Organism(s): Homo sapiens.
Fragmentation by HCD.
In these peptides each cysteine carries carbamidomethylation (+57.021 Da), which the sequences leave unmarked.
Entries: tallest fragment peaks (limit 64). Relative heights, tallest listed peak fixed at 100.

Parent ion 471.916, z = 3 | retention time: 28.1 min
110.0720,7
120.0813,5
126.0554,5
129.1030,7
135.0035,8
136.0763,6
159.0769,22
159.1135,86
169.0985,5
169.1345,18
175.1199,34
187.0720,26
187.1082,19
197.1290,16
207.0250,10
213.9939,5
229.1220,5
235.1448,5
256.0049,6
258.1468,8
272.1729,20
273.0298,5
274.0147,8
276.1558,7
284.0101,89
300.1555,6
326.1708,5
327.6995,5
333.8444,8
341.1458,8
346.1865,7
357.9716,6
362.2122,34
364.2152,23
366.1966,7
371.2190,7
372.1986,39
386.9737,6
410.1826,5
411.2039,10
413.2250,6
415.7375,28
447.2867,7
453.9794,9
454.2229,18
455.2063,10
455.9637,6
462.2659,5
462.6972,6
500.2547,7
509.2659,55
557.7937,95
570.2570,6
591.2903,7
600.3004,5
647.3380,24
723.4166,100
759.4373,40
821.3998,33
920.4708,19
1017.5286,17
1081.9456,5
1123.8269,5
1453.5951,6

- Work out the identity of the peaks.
  m/z 175.12: y1 +R
m/z 413.23: y3 +TH
m/z 647.34: y5 +PH
m/z 821.40: y7 +SS
m/z 411.20: y7++
m/z 920.47: y8 +V
m/z 1017.53: y9 +P
m/z 509.27: y9++
m/z 557.79: y10++ +P
m/z 372.20: y10+++
m/z 187.07: b2 +DA
m/z 300.16: b3 +L
m/z 500.25: y9-H2O++
m/z 159.08: a2
m/z 110.07: imm. H

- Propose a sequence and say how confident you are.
  DALPPVSSPHTHR
Probability correct: 99%